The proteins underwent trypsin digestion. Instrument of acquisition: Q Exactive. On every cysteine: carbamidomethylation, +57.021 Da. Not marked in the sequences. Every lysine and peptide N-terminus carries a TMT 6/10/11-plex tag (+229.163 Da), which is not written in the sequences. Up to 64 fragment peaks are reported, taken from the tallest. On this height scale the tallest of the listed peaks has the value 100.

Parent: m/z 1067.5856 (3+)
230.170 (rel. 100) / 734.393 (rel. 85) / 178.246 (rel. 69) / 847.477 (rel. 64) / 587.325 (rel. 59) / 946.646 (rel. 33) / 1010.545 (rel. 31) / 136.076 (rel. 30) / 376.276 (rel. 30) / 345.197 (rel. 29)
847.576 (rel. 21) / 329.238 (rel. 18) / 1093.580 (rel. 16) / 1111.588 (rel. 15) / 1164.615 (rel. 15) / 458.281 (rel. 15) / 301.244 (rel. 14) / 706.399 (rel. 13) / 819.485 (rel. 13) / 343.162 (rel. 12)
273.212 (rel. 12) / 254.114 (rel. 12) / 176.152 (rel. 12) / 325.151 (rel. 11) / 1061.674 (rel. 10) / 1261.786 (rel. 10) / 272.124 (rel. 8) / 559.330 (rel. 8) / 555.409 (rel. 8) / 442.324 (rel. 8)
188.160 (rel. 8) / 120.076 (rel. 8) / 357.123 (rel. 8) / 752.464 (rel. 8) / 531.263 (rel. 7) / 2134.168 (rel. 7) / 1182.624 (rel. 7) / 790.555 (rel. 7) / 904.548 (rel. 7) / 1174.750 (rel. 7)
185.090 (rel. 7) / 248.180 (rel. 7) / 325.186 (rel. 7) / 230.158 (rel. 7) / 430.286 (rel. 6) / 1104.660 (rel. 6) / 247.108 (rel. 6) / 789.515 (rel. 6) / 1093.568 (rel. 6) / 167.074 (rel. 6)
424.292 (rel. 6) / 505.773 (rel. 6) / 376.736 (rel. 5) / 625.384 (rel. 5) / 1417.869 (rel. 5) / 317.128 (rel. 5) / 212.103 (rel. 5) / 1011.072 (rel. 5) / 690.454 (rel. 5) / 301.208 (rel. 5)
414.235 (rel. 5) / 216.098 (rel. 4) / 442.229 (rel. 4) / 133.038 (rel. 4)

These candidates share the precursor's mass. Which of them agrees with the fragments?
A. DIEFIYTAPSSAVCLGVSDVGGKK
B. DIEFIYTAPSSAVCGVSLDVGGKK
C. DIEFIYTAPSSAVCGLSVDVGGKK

B - DIEFIYTAPSSAVCGVSLDVGGKK. A count of matched b and y ions gives 15 for A, 17 for B and 15 for C.

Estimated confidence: 99%
Interpreted peaks: 136.076 immonium Y; 185.090 int PS; 230.170 whole tag; 254.114 int PSS-H2O; 272.124 int PSS; 317.128 int VCG; 343.162 int APSS; 345.197 b1; 376.276 y1; 424.292 y4 2+; 430.286 a2; 442.229 int PSSAV; 458.281 b2; 559.330 a3; 587.325 b3; 706.399 a4; 734.393 b4; 790.555 y3; 819.485 a5; 847.477 b5; 847.576 y4; 946.646 y5; 1010.545 b6; 1061.674 y6; 1093.580 b7-H2O; 1111.588 b7; 1164.615 b8-H2O; 1174.750 y7; 1182.624 b8; 1261.786 y8; 1417.869 y10